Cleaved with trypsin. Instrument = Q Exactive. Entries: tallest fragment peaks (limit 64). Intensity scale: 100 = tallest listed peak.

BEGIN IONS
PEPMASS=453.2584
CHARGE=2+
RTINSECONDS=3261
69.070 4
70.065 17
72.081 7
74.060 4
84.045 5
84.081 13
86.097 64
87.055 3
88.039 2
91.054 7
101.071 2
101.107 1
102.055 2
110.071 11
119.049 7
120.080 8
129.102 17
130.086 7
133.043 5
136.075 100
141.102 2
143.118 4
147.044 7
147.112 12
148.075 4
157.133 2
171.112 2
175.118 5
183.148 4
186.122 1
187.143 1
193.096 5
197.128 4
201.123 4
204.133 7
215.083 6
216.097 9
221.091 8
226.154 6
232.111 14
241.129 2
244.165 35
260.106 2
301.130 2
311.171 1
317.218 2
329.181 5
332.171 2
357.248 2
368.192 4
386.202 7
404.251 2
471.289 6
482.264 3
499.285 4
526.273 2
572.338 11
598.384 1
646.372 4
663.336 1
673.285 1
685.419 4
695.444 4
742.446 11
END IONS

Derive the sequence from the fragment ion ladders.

Converting the precursor at m/z 453.2584 (2+) to neutral mass gives 904.502 Da.

y fragments, read from the C-terminus, starting with one water and one proton (19.018):
y1 147.112: +128.094 = K
y2 244.165: +97.053 = P
y3 357.248: +113.083 = L/I
y4 471.289: +114.041 = N
y5 572.338: +101.049 = T
y6 685.419: +113.081 = L/I
y7 742.446: +57.027 = G
Remainder from the last y ion to MH+: 163.06 = Y

So the match is YGITNIPK, and its mass works out to 904.502 Da. The mass differences alone cannot distinguish L from I.

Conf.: firm
Assignments:
mz,ion
147.112,y1
244.165,y2
357.248,y3
471.289,y4
572.338,y5
685.419,y6
742.446,y7
221.091,b2
129.102,y1-H2O
130.086,y1-NH3
226.154,y2-H2O
193.096,a2
143.118,int(GI-CO)
171.112,int(GI)
216.097,int(TN)
311.171,int(ITN-H2O)
329.181,int(ITN)
386.202,int(GITN)
70.065,imm(P)
74.060,imm(T)
84.081,imm(K-NH3)
86.097,imm(L/I)
87.055,imm(N)
101.107,imm(K)
136.075,imm(Y)